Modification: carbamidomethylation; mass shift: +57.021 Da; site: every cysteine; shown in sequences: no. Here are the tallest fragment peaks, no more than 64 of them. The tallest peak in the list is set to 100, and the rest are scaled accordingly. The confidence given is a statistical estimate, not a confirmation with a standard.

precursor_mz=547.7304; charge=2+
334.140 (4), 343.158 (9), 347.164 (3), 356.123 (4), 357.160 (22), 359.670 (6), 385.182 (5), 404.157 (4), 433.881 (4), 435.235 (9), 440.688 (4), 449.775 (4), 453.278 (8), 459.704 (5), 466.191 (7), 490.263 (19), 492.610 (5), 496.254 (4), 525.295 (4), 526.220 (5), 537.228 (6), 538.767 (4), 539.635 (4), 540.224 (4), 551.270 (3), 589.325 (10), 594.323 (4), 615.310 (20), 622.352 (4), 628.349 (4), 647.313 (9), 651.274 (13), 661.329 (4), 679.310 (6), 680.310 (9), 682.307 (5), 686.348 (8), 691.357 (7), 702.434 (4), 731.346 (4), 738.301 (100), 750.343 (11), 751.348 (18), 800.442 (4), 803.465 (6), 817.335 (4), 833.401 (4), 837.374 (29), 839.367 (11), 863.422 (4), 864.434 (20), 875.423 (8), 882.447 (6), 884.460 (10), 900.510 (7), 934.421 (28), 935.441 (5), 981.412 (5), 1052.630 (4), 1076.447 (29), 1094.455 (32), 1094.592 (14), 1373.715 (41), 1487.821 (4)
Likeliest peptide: CPVSNAMCR
Probability correct: 0.99
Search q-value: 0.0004 | Protein's organism: Homo sapiens | Neutral mass: 1093.446 Da | Stretches of unproven order: M7-R9
Annotation:
- b3, 357.160
- y3, 466.191
- y4, 537.228
- b5-H2O, 540.224
- y5, 651.274
- y6, 738.301
- y7, 837.374
- y8, 934.421
- p, 1094.455

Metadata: The material is from Homo sapiens. Digest: trypsin. The instrument was timsTOF Pro. Where isotope peaks gave a fragment's charge, it was converted to its singly charged m/z.